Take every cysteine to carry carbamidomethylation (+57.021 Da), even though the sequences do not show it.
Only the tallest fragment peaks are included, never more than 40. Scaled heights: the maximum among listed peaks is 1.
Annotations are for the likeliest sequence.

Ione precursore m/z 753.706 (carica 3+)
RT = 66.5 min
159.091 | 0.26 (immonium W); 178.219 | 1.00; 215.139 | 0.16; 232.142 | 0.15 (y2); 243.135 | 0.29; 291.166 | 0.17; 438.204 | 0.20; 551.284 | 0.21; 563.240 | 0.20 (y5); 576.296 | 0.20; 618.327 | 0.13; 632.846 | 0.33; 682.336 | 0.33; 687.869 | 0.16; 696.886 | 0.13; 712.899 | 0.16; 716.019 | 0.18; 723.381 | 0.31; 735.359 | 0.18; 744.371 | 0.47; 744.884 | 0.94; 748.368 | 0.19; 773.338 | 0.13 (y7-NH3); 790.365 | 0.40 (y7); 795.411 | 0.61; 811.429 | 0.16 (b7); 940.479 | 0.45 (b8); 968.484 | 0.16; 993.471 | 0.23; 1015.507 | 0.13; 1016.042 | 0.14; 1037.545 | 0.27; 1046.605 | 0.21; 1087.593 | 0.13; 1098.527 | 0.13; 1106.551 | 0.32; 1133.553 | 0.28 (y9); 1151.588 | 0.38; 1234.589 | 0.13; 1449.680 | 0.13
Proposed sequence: REPVSLEEWTK(+114.04)NIDSEGR [90%]
Modifications: a diglycine remnant of ubiquitin on K11; Formula: C95H151N29O35; Monoisotopic mass: 2258.0927 Da; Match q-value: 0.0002; Protein: TBC1 domain family member 15 (TBC1D15, Q8TC07); Precursor neutral mass: 2258.096 Da; Order not shown by the fragments: R1-E7, T10-K11, N12-I13, D14-E16, G17-R18

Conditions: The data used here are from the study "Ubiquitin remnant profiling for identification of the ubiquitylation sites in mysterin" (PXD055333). Sample: Homo sapiens. Sample details: strain: HEK293T; material: cells; genotype: mysterin ATPase mutant (K2426A/K2775A) overexpression; extract: K-ε-GG ubiquitin remnant peptide enrichment. Digestion enzyme: trypsin. Precursors were fragmented using HCD; instrument: Orbitrap Fusion Lumos.